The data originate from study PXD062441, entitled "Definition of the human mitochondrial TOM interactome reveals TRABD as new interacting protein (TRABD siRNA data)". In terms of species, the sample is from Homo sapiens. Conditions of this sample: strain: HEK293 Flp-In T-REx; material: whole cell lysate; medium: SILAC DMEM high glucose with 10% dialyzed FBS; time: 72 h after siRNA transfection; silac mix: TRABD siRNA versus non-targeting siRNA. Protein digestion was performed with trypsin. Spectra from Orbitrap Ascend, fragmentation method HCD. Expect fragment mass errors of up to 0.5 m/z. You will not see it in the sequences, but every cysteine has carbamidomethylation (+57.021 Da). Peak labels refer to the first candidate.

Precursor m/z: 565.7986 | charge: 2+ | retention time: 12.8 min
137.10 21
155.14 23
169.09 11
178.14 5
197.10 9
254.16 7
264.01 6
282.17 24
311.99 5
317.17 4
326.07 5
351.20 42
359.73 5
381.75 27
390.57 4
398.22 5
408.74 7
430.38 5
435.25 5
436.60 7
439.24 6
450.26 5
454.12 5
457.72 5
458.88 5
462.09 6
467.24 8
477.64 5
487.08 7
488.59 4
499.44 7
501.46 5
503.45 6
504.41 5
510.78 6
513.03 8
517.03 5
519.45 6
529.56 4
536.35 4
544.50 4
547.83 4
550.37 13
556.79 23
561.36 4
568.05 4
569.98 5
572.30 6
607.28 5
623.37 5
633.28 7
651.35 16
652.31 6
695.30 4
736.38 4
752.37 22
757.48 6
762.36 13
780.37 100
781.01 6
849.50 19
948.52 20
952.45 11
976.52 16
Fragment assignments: 155.14 is y1 +K[Label:13C(6)15N(2)], 752.37 is y7, 849.50 is y8 +P, 282.17 is b2 +R[Label:13C(6)15N(4)]D, 550.37 is b5 +PGN, 651.35 is b6 +T, 780.37 is b7 +E, 976.52 is b9 +PV, 137.10 is y1-H2O, 633.28 is b6-H2O, 762.36 is b7-H2O, 623.37 is a6, 948.52 is a9, 351.20 is a3 or y3, 556.79 is precursor-H2O²⁺, 652.31 is b6 isotope
Sequence: R[Label:13C(6)15N(4)]DPGNTEPVK[Label:13C(6)15N(2)] [99%]
Modified residues: a heavy SILAC label on R1 and a heavy SILAC label on K10; Calculated mass: 1129.5847 Da; Mass error: -1.8 ppm; Intensity explained: 56%; Bonds covered: 6 of 9; Protein match: Pre-rRNA-processing protein TSR1 homolog (TSR1, Q2NL82); Species: Homo sapiens; Neutral mass: 1129.583 Da; Stretches of unproven order: R1-D2, G4-N5, P8-V9